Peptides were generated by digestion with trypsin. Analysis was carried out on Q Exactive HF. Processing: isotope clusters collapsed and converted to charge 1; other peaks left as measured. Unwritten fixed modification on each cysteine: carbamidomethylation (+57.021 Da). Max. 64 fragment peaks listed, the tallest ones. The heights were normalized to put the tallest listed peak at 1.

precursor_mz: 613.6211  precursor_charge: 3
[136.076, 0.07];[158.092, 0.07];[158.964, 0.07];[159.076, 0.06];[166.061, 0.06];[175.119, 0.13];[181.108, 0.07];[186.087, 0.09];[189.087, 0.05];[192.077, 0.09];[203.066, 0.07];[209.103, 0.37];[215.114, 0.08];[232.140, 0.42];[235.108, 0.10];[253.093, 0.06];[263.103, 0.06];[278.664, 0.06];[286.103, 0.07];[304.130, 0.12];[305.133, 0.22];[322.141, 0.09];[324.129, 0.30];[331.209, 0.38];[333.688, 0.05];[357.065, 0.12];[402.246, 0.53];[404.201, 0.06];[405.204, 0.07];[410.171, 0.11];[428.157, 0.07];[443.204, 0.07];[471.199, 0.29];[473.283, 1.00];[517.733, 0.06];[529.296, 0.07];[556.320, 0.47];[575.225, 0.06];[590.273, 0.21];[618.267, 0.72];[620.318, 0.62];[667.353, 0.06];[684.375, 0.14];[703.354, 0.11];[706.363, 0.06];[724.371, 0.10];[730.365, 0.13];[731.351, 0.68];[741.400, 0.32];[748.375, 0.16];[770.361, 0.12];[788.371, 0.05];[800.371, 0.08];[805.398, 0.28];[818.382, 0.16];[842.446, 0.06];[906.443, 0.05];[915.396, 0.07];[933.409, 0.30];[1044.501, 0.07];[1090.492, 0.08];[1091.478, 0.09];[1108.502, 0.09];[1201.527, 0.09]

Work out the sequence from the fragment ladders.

Taking the precursor at m/z 613.6211 with its charge of 3+, we get a neutral mass of 1837.841 Da.

From a start of water plus a proton (19.018), the y ions read from the C-terminal end:
y1 175.119: +156.101 = R
y2 232.140: +57.021 = G
y3 331.209: +99.069 = V
y4 402.246: +71.037 = A
y5 473.283: +71.037 = A
y6 620.318: +147.035 = M(+15.99)
y7 748.375: +128.057 = Q
y8 805.398: +57.023 = G
y9 906.443: +101.045 = T
y11 1108.502: +202.059 = perhaps A + M, or D + S (order unknown)
The whole peptide (MH+) lies 730.35 above the last y ion, matching a stretch of undetermined residues

b series, read from the N-terminus, starting from a proton (1.007):
b2 209.103: +208.096 = perhaps A + H (order unknown)
b3 324.129: +115.026 = D
b4 471.199: +147.070 = F
b5 618.267: +147.068 = F
b6 731.351: +113.084 = L/I
b7 818.382: +87.031 = S
b8 933.409: +115.027 = D
b10 1091.478: +158.069 = perhaps A + S, or G + T (order unknown)

What the steps support is [gap 208.096]DFFLSDTGQM[+15.9949]AAVGR; they leave the rest open. Each L may be isoleucine.

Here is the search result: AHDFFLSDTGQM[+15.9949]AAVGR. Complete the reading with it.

The gap of 208.096 is AH, calculated 208.096.
The peptide's calculated mass is 1837.842 Da.

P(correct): 99%
Peak assignments: 473.283 is y5, 618.267 is b5, 731.351 is b6, 620.318 is y6, 402.246 is y4, 556.320 is y6-CH4SO, 232.140 is y2, 331.209 is y3, 209.103 is b2, 741.400 is y8-CH4SO, 933.409 is b8, 324.129 is b3, 471.199 is b4, 805.398 is y8, 590.273 is a5, 748.375 is y7, 818.382 is b7, 684.375 is y7-CH4SO, 175.119 is y1, 703.354 is a6, 410.171 is int(DFF), 235.108 is int(DF-CO), 186.087 is int(GQ), 1108.502 is y11, 1201.527 is b11-H2O, 1091.478 is b10, 800.371 is b7-H2O, 1090.492 is y11-H2O, 215.114 is y2-NH3, 443.204 is a4, 181.108 is a2, 203.066 is int(SD), 158.092 is y1-NH3, 915.396 is b8-H2O, 1044.501 is y11-CH4SO, 517.733 is b9++, 159.076 is int(TG), 842.446 is y9-CH4SO, 263.103 is int(DF), 253.093 is int(HD), 788.371 is y8-NH3, 906.443 is y9